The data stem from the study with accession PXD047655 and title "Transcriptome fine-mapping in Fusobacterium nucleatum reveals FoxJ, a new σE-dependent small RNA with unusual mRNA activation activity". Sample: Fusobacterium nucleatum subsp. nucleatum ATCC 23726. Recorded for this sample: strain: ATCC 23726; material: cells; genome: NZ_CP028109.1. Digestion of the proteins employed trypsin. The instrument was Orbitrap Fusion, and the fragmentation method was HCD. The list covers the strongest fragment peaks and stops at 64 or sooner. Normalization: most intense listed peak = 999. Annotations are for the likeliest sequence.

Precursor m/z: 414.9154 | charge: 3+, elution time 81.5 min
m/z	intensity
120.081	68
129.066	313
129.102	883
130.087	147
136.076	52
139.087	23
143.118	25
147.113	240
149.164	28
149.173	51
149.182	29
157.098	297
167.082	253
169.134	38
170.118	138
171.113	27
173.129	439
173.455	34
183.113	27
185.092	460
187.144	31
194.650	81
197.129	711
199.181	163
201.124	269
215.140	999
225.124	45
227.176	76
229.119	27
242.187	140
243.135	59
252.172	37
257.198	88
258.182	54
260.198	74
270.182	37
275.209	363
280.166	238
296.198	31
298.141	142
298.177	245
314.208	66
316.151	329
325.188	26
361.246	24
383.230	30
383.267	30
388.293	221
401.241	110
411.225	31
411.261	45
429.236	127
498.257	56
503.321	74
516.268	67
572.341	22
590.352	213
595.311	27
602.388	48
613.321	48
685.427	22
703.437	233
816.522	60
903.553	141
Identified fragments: y1-H2O (129.102) | y1-NH3 (130.087) | y1 (147.113) | y3 2+ (194.650) | a2 (215.140) | b2-H2O (225.124) | b2 (243.135) | y2-H2O (257.198) | y2-NH3 (258.182) | y2 (275.209) | internal IPS-H2O (280.166) | internal SIL-H2O (296.198) | internal LSD-H2O (298.141) | internal IPS (298.177) | internal SIL (314.208) | internal LSD (316.151) | y3 (388.293) | internal SILS (401.241) | internal IPSI (411.261) | internal ILSD (429.236) | y4 (503.321) | y5-H2O (572.341) | y5 (590.352) | internal PSILSD (613.321) | y6-H2O (685.427) | y6 (703.437) | y7 (816.522) | y8 (903.553)
Rank 1: EIPSILSDIKK (confidence 0.99)
Modified residues: none
Calculated monoisotopic mass: 1241.7231 Da
Precursor error: +1.0 ppm
Intensity explained: 56%
Protein's organism: Fusobacterium nucleatum
Residues the ladder does not order: E1-I2